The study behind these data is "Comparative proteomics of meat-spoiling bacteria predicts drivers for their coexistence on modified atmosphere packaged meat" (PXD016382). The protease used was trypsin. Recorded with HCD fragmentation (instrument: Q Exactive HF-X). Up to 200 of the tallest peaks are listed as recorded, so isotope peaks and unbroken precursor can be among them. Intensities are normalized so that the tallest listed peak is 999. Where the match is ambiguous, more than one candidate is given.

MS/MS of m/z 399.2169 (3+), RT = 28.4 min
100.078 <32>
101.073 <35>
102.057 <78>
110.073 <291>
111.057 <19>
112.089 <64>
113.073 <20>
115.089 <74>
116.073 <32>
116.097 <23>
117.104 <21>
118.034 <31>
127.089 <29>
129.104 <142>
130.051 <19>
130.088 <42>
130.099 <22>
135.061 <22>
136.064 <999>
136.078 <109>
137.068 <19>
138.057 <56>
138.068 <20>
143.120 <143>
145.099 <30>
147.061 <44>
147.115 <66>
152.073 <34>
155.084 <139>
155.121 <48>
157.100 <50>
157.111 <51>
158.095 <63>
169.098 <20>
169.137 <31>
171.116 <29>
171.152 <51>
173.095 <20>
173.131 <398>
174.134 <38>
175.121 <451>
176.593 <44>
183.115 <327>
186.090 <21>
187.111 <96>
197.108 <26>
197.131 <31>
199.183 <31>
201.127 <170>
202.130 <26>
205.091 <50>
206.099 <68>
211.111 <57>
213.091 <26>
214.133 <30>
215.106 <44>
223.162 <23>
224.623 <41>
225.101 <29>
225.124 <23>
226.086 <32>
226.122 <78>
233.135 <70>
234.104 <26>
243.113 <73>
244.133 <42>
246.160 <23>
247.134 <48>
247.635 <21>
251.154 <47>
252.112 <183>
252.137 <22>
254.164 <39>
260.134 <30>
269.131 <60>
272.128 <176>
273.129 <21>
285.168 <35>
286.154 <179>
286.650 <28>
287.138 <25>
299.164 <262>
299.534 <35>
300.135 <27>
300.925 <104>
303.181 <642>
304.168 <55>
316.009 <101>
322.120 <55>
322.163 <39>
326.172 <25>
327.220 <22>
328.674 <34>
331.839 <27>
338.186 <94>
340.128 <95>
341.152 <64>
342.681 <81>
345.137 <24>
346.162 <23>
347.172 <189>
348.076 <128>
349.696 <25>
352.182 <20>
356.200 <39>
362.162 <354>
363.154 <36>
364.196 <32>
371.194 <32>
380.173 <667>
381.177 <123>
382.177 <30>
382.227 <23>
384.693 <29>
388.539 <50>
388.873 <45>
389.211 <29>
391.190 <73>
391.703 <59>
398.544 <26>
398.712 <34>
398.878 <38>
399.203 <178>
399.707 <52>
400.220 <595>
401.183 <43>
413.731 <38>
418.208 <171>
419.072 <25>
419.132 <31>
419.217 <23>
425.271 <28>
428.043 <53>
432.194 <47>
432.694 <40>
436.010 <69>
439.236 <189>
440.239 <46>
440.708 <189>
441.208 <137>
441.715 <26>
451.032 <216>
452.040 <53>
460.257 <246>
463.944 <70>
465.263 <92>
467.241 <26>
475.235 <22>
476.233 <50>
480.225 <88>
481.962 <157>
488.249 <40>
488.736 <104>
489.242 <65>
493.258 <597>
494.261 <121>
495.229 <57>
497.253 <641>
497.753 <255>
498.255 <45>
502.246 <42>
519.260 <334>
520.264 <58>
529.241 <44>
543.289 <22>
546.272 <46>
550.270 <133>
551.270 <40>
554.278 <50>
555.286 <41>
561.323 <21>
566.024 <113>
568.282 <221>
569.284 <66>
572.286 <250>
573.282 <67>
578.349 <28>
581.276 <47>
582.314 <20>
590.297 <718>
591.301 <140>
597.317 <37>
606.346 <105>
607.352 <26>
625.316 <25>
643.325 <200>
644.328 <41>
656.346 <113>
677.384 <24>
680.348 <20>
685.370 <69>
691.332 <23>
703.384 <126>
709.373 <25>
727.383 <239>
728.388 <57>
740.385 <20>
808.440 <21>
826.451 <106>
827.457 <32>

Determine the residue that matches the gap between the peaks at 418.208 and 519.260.
The match is threonine (T): gap 101.052, residue mass 101.048.

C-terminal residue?
It is arginine (R).

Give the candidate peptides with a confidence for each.
HNQLLATNER
Est. probability: 0.99

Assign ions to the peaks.
  101.07 immonium Q
  102.06 immonium E
  110.07 immonium H
  112.09 immonium R-NH3
  157.11 y1-H2O
  158.10 y1-NH3
  175.12 y1
  234.10 b2-H2O
  247.13 b4(2+)
  247.64 b4(2+) 13C
  252.11 b2
  260.13 y4(2+)
  286.15 y2-H2O
  286.65 y5-H2O(2+)
  287.14 y2-NH3
  304.17 y2
  356.20 NQL internal
  362.16 b3-H2O
  380.17 b3
  381.18 b3 13C
  382.18 b3 13C2
  401.18 y3-NH3
  418.21 y3
  465.26 a4
  476.23 b4-NH3
  493.26 b4
  494.26 b4 13C
  519.26 y4
  520.26 y4 13C
  572.29 y5-H2O
  578.35 a5
  590.30 y5
  591.30 y5 13C
  606.35 b5
  607.35 b5 13C
  677.38 b6
  685.37 y6-H2O
  703.38 y6

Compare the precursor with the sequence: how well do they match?
Referenced to the computed m/z of 399.2108, the error is +15.3 ppm.

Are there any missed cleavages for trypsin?
No missed cleavages.

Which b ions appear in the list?
b2, b3, b4, b5 and b6.